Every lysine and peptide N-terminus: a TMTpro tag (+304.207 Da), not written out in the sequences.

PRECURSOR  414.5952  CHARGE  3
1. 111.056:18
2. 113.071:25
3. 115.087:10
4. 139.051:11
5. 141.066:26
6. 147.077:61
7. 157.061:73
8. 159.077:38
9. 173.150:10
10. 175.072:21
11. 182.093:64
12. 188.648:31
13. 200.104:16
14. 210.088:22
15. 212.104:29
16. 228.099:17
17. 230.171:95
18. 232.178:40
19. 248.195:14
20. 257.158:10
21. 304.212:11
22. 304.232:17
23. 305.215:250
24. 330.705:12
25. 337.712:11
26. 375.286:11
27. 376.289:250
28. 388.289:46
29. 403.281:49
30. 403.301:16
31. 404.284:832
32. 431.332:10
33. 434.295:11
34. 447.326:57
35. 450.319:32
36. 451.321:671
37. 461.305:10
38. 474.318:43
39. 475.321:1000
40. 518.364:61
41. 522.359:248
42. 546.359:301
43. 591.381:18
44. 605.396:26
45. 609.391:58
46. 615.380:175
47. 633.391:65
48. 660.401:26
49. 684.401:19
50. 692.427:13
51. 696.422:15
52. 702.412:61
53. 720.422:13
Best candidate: VAASSAK
Certainty: 0.99
Competing matches: nothing close
Modifications: only the fixed ones
Formula: C42[13C]14H98N10[15N]4O16
Calculated monoisotopic mass: 1240.7636 Da
Error: +0.1 ppm
Explained intensity: 86%
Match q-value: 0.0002
Protein: Methylglutaconyl-CoA hydratase, mitochondrial (Auh, Q9JLZ3)
Location: 173-179
Organism: Mus musculus
Neutral mass: 1240.764 Da
Fragment assignments:
  451.321 y1
  522.359 y2
  609.391 y3
  696.422 y4
  404.284 b1
  475.321 b2
  546.359 b3
  633.391 b4
  720.422 b5
  434.295 y1-NH3
  591.381 y3-H2O
  615.380 b4-H2O
  702.412 b5-H2O
  376.289 a1
  447.326 a2
  518.364 a3
  605.396 a4
  692.427 a5
  141.066 internal-AS-H2O
  147.077 internal-SS-CO
  157.061 internal-SS-H2O
  159.077 internal-AS
  175.072 internal-SS
  305.215 cleaved tag

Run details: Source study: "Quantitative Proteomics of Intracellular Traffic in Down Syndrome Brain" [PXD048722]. Species of origin: Mus musculus. Recorded for this sample: strain: Ts65Dn x B6C3F1 offspring; material: cerebral cortex synaptic fraction; extract: Triton-insoluble synaptic fraction. Protein digestion was performed with trypsin. The experiment used Orbitrap Fusion as its mass spectrometer.